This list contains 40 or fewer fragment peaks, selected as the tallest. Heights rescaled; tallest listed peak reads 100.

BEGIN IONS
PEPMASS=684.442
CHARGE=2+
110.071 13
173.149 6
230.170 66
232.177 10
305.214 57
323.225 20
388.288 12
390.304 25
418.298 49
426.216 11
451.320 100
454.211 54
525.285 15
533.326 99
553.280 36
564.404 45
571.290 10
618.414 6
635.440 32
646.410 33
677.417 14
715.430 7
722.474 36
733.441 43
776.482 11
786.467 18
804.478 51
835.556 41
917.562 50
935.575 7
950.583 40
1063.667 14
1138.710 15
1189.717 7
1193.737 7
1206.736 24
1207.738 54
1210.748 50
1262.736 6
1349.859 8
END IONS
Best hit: [TMTpro]-IDLSAIK[TMTpro]
Assignment confidence: toss-up
Could also be: [TMTpro]-LDISAIK[TMTpro] - long shot; [TMTpro]-LDISALK[TMTpro] - long shot
I/L variants: identical fragment masses.
Observed mass: 1366.869 Da
Peak identities (first sequence): 305.214 tag ion; 390.304 a1; 418.298 b1; 451.320 y1; 533.326 b2; 564.404 y2; 618.414 a3; 635.440 y3; 646.410 b3; 715.430 b4-H2O; 722.474 y4; 733.441 b4; 776.482 a5; 786.467 b5-H2O; 804.478 b5; 835.556 y5; 917.562 b6; 950.583 y6

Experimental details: Sampled organism(s): Mus musculus. Sample conditions: strain: C57BL/6J; genotype: wild type; mixed in run: ages 6, 15, 24 and 30 months. Proteolysis: trypsin. The instrument was Orbitrap Fusion Lumos.